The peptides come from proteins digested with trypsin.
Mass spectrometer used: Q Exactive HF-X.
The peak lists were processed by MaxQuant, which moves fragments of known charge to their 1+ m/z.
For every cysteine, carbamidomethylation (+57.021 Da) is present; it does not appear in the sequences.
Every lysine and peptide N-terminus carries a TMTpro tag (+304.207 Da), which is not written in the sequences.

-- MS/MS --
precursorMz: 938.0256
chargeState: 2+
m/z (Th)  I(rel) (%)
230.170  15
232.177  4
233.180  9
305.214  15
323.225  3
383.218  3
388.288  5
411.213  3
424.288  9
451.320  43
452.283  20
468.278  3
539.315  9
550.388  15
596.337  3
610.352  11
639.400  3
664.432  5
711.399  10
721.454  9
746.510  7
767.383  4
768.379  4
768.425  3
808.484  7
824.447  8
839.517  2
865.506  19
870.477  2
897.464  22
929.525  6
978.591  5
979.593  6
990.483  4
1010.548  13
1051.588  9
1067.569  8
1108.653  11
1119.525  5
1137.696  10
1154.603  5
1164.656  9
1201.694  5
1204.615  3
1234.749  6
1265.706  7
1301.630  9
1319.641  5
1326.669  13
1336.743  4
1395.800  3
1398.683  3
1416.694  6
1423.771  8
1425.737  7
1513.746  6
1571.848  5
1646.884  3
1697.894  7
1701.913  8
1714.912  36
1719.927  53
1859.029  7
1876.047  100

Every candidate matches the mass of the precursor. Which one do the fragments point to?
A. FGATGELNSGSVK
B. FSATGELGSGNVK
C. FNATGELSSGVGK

B, FSATGELGSGNVK.

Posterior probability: 99%
Identified fragments: y1 = 451.320 | y2 = 550.388 | y3 = 664.432 | y4 = 721.454 | y5 = 808.484 | y6 = 865.506 | y7 = 978.591 | y9 = 1164.656 | y10 = 1265.706 | y11 = 1336.743 | y12 = 1423.771 | b1 = 452.283 | b2 = 539.315 | b3 = 610.352 | b4 = 711.399 | b5 = 768.425 | b6 = 897.464 | b7 = 1010.548 | b8 = 1067.569 | b9 = 1154.603 | a1 = 424.288 | whole tag = 305.214 | y7 M+1 = 979.593